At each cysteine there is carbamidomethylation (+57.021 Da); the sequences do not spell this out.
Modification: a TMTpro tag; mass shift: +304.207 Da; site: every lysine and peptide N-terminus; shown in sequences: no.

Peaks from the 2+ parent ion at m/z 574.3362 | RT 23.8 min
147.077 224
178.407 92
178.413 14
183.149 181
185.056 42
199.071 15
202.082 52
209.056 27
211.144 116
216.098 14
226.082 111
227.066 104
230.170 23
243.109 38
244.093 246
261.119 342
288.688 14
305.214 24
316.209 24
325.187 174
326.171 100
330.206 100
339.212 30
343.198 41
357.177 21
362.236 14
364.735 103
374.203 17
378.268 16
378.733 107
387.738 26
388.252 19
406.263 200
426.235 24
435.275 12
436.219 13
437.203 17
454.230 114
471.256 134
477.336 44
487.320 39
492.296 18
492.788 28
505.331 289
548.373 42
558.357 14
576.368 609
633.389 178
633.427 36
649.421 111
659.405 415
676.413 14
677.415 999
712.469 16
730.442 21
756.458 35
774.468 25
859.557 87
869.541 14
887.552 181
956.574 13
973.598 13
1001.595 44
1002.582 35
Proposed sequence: TVATPLNQ (near certain)
PTMs: only the fixed ones; Monoisotopic mass: 1146.6569 Da; Mass error: +0.8 ppm; Intensity explained: 77%; Organism: Homo sapiens; Termini: one end was not made by the enzyme
Marked peaks: b4 (677.415) | b3 (576.368) | b4-H2O (659.405) | y2 (261.119) | b2 (505.331) | y2-NH3 (244.093) | y1 (147.077) | b1 (406.263) | b6 (887.552) | PL-CO internal (183.149) | PLN internal (325.187) | y4 (471.256) | PL internal (211.144) | y4-NH3 (454.230) | a4 (649.421) | a6 (859.557) | a2 (477.336) | b7 (1001.595) | a3 (548.373) | b2-H2O (487.320) | y2-H2O (243.109) | b5-H2O (756.458) | b5 (774.468) | intact tag (305.214) | TPLN internal (426.235) | y3-NH3 (357.177) | y3 (374.203) | a1 (378.268) | b6-H2O (869.541) | b3-H2O (558.357) | a7 (973.598)

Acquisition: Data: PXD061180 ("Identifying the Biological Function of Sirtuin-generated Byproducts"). The sample analysed here came from Homo sapiens. The sample: strain: HCT116; material: cell lysate; extract: soluble fraction after 48-58 °C heat gradient; multiplexed treatments: water control, O-acetyl-ADP-ribose, ADP-ribose, nicotinamide, NAD, AMP (1 mM each). The proteins were cleaved with trypsin. Instrument: Orbitrap Fusion Lumos, HCD.